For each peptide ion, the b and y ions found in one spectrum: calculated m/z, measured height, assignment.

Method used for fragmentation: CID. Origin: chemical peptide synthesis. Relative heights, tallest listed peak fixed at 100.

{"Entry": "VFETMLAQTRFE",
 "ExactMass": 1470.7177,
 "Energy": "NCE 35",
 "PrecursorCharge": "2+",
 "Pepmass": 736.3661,
 "peaks": {"247.144": [3.00, "b2"], "295.129": [34.01, "y2"], "376.187": [3.00, "b3"], "451.230": [29.00, "y3"], "477.234": [4.00, "b4"], "498.253": [2.00, "y8^2+"], "552.278": [50.98, "y4"], "589.305": [48.00, "b10^2+"], "608.275": [15.00, "b5"], "613.298": [11.00, "y10^2+"], "662.840": [54.00, "b11^2+"], "680.336": [37.01, "y5"], "686.832": [5.00, "y11^2+"], "721.359": [22.00, "b6"], "751.373": [45.00, "y6"], "792.396": [20.00, "b7"], "864.457": [37.99, "y7"], "920.455": [24.00, "b8"], "995.498": [9.00, "y8"], "1021.502": [18.99, "b9"], "1096.546": [12.00, "y9"], "1177.603": [100.00, "b10"], "1225.588": [8.00, "y10"], "1324.672": [7.00, "b11"]}}

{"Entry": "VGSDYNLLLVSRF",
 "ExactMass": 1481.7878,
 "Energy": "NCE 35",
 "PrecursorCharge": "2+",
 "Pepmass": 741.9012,
 "peaks": {"244.129": [6.41, "b3"], "322.187": [12.82, "y2"], "359.156": [6.41, "b4"], "409.219": [100.00, "y3"], "508.288": [91.02, "y4"], "522.219": [7.69, "b5"], "562.827": [2.56, "y9^2+"], "620.340": [8.97, "y10^2+"], "621.372": [93.60, "y5"], "636.262": [10.25, "b6"], "659.362": [62.84, "b12^2+"], "663.856": [3.85, "y11^2+"], "692.367": [3.85, "y12^2+"], "734.456": [39.75, "y6"], "749.346": [5.13, "b7"], "847.540": [24.35, "y7"], "862.430": [29.49, "b8"], "961.583": [37.18, "y8"], "975.515": [44.87, "b9"], "1074.583": [56.40, "b10"], "1124.646": [16.66, "y9"], "1161.615": [7.69, "b11"], "1239.673": [5.13, "y10"], "1326.705": [2.56, "y11"], "1383.727": [1.28, "y12"]}}

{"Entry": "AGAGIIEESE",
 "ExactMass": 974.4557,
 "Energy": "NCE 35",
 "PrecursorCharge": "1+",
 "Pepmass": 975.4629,
 "peaks": {"364.135": [3.00, "y3"], "370.208": [15.00, "b5"], "483.293": [33.01, "b6"], "493.178": [4.00, "y4"], "606.262": [34.01, "y5"], "612.335": [38.99, "b7"], "719.346": [4.00, "y6"], "741.378": [100.00, "b8"], "776.367": [13.00, "y7"], "828.410": [98.00, "b9"], "847.404": [16.00, "y8"], "904.426": [3.00, "y9"]}}

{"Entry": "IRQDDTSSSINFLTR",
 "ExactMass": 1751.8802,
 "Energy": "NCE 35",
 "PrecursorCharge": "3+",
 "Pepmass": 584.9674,
 "peaks": {"175.119": [2.22, "y1"], "276.167": [28.88, "y2"], "325.685": [4.44, "y5^2+"], "365.180": [4.44, "b6^2+"], "382.227": [8.89, "y6^2+"], "389.251": [26.66, "y3"], "408.696": [11.11, "b7^2+"], "425.743": [8.89, "y7^2+"], "452.212": [11.11, "b8^2+"], "469.259": [22.22, "y8^2+"], "495.728": [24.44, "b9^2+"], "512.775": [4.44, "y9^2+"], "513.278": [4.44, "b4"], "536.319": [31.10, "y4"], "552.270": [22.22, "b10^2+"], "609.291": [20.00, "b11^2+"], "628.305": [2.22, "b5"], "650.362": [100.00, "y5"], "682.826": [20.00, "b12^2+"], "729.353": [8.89, "b6"], "739.368": [55.57, "b13^2+"], "763.446": [26.66, "y6"], "789.892": [20.00, "b14^2+"], "816.385": [13.33, "b7"], "850.478": [15.55, "y7"], "903.417": [6.67, "b8"], "937.510": [8.89, "y8"], "990.449": [11.11, "b9"], "1103.533": [4.44, "b10"]}}

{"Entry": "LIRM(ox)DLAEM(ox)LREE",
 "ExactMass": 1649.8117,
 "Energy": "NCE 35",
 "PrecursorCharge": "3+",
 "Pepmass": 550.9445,
 "peaks": {"227.175": [4.00, "b2"], "277.103": [9.00, "y2"], "323.173": [11.00, "b5^2+"], "347.165": [18.99, "y5^2+"], "379.715": [21.00, "b6^2+"], "383.277": [7.00, "b3"], "411.687": [38.99, "y6^2+"], "415.234": [29.00, "b7^2+"], "433.204": [52.98, "y3"], "447.205": [25.00, "y7^2+"], "479.755": [48.00, "b8^2+"], "503.747": [9.00, "y8^2+"], "530.312": [24.00, "b4"], "546.288": [9.00, "y4"], "553.273": [3.00, "b9^2+"], "609.815": [37.99, "b10^2+"], "634.779": [2.00, "y10^2+"], "645.339": [29.00, "b5"], "687.865": [100.00, "b11^2+"], "693.324": [64.99, "y5"], "712.829": [27.00, "y11^2+"], "752.387": [83.01, "b12^2+"], "758.423": [39.99, "b6"], "769.371": [6.00, "y12^2+"], "822.366": [58.98, "y6"], "829.460": [47.00, "b7"], "893.403": [35.01, "y7"], "958.503": [9.00, "b8"], "1006.487": [1.00, "y8"], "1105.538": [2.00, "b9"]}}

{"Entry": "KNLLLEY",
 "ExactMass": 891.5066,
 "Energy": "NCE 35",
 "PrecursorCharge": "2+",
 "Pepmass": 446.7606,
 "peaks": {"182.081": [50.00, "y1"], "243.145": [4.00, "b2"], "311.124": [22.00, "y2"], "356.229": [12.00, "b3"], "424.208": [18.99, "y3"], "469.313": [18.99, "b4"], "537.292": [5.00, "y4"], "582.397": [50.98, "b5"], "650.376": [1.00, "y5"], "711.440": [100.00, "b6"]}}

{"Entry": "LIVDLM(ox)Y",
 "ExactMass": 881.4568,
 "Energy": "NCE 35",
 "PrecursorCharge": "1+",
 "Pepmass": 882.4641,
 "peaks": {"329.117": [18.01, "y2"], "441.271": [24.00, "b4"], "442.201": [18.99, "y3"], "554.355": [46.00, "b5"], "557.228": [17.00, "y4"], "656.296": [52.00, "y5"], "701.390": [100.00, "b6"], "769.380": [6.00, "y6"]}}

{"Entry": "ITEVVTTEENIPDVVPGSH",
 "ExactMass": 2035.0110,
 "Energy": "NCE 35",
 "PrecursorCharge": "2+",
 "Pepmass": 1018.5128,
 "peaks": {"397.183": [45.00, "y4"], "443.250": [1.00, "b4"], "496.251": [16.00, "y5"], "542.318": [2.00, "b5"], "595.320": [2.00, "y6"], "643.366": [1.00, "b6"], "710.347": [2.00, "y7"], "807.400": [100.00, "y8"], "846.926": [1.00, "y16^2+"], "873.456": [8.00, "b8"], "911.447": [2.00, "y17^2+"], "920.484": [9.00, "y9"], "961.971": [2.00, "y18^2+"], "1002.499": [4.00, "b9"], "1034.526": [5.00, "y10"], "1116.542": [7.00, "b10"], "1163.569": [9.00, "y11"], "1229.626": [54.98, "b11"], "1292.612": [5.00, "y12"], "1393.659": [5.00, "y13"], "1494.707": [5.00, "y14"], "1540.774": [14.00, "b14"], "1639.843": [33.01, "b15"]}}

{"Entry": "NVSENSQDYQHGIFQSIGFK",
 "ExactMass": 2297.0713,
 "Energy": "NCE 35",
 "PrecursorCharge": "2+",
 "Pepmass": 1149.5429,
 "peaks": {"351.203": [13.00, "y3"], "464.287": [8.00, "y4"], "544.236": [4.00, "b5"], "551.319": [18.99, "y5"], "631.268": [3.00, "b6"], "679.377": [11.00, "y6"], "680.282": [4.00, "b12^2+"], "712.870": [5.00, "y12^2+"], "736.824": [2.00, "b13^2+"], "759.327": [4.00, "b7"], "770.383": [4.00, "y13^2+"], "810.358": [2.00, "b14^2+"], "826.446": [62.99, "y7"], "874.354": [17.00, "b8"], "877.928": [17.00, "y15^2+"], "917.903": [5.00, "b16^2+"], "934.950": [42.99, "y16^2+"], "939.530": [15.00, "y8"], "974.445": [3.00, "b17^2+"], "996.551": [83.98, "y9"], "999.471": [20.00, "y17^2+"], "1002.956": [11.00, "b18^2+"], "1037.417": [10.00, "b9"], "1042.987": [100.00, "y18^2+"], "1076.490": [10.00, "b19^2+"], "1092.521": [15.00, "y19^2+"], "1133.610": [64.01, "y10"], "1165.476": [4.00, "b10"], "1261.669": [16.00, "y11"], "1302.535": [33.01, "b11"], "1359.556": [12.00, "b12"], "1424.732": [58.01, "y12"], "1472.640": [43.99, "b13"], "1539.759": [23.00, "y13"], "1619.708": [14.00, "b14"], "1667.818": [5.00, "y14"], "1747.767": [15.00, "b15"], "1754.850": [7.00, "y15"], "1834.799": [5.00, "b16"], "1868.893": [4.00, "y16"], "1947.883": [16.00, "b17"], "1997.935": [2.00, "y17"]}}

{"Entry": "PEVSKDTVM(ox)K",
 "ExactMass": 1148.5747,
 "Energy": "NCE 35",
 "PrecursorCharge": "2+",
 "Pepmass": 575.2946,
 "peaks": {"227.103": [64.70, "b2"], "294.148": [17.65, "y2"], "326.171": [35.30, "b3"], "413.203": [11.77, "b4"], "462.247": [47.07, "y8^2+"], "494.264": [64.70, "y4"], "502.242": [5.88, "b9^2+"], "526.768": [35.30, "y9^2+"], "541.298": [17.65, "b5"], "609.291": [29.42, "y5"], "656.325": [35.30, "b6"], "737.386": [17.65, "y6"], "824.418": [76.46, "y7"], "856.441": [23.54, "b8"], "923.487": [100.00, "y8"], "1003.477": [23.54, "b9"], "1052.529": [5.88, "y9"]}}

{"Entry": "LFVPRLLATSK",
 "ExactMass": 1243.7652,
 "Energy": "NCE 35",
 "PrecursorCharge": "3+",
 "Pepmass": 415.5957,
 "peaks": {"234.145": [2.00, "y2"], "261.160": [16.00, "b2"], "360.228": [3.00, "b3"], "406.230": [2.00, "y4"], "443.279": [33.01, "y8^2+"], "492.814": [100.00, "y9^2+"], "566.348": [32.01, "y10^2+"]}}

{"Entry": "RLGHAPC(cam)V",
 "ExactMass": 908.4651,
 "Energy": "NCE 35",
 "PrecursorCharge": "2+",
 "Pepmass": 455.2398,
 "peaks": {"232.640": [2.00, "b4^2+"], "268.159": [3.00, "b5^2+"], "270.192": [1.00, "b2"], "278.117": [7.00, "y2"], "316.685": [3.00, "b6^2+"], "327.214": [2.00, "b3"], "375.170": [85.01, "y3"], "377.189": [2.00, "y7^2+"], "396.700": [75.98, "b7^2+"], "446.207": [43.99, "y4"], "464.273": [20.00, "b4"], "535.310": [100.00, "b5"], "632.363": [4.00, "b6"], "640.287": [1.00, "y6"]}}

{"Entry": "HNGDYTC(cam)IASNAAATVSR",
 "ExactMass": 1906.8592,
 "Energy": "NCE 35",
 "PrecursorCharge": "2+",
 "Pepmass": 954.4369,
 "peaks": {"309.131": [5.71, "b3"], "361.219": [5.71, "y3"], "462.267": [34.28, "y4"], "530.791": [5.71, "y11^2+"], "533.304": [31.42, "y5"], "604.341": [22.85, "y6"], "617.251": [5.71, "b11^2+"], "652.770": [8.57, "b12^2+"], "675.378": [79.98, "y7"], "688.269": [2.86, "b6"], "723.807": [14.28, "b14^2+"], "789.421": [17.14, "y8"], "823.865": [8.57, "b16^2+"], "828.886": [8.57, "y16^2+"], "848.299": [14.28, "b7"], "867.381": [14.28, "b17^2+"], "876.453": [42.85, "y9"], "885.907": [25.71, "y17^2+"], "947.490": [48.56, "y10"], "1032.420": [20.00, "b9"], "1060.575": [25.71, "y11"], "1233.495": [48.56, "b11"], "1304.532": [17.14, "b12"], "1375.570": [17.14, "b13"], "1446.607": [14.28, "b14"], "1484.716": [2.86, "y14"], "1547.654": [11.43, "b15"], "1599.743": [22.85, "y15"], "1646.723": [14.28, "b16"], "1656.765": [100.00, "y16"], "1733.755": [11.43, "b17"], "1770.807": [17.14, "y17"]}}

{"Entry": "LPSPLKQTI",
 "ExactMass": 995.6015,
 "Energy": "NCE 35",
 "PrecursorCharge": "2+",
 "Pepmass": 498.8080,
 "peaks": {"211.144": [15.00, "b2"], "233.150": [8.00, "y2"], "298.176": [18.01, "b3"], "350.224": [13.00, "y6^2+"], "361.208": [3.00, "y3"], "393.740": [23.00, "y7^2+"], "395.229": [4.00, "b4"], "433.261": [31.01, "b8^2+"], "442.266": [100.00, "y8^2+"], "489.303": [46.00, "y4"], "508.313": [8.00, "b5"], "602.387": [6.00, "y5"], "636.408": [9.00, "b6"], "699.440": [42.99, "y6"], "764.466": [6.00, "b7"], "786.472": [33.01, "y7"], "865.514": [11.00, "b8"], "883.525": [7.00, "y8"]}}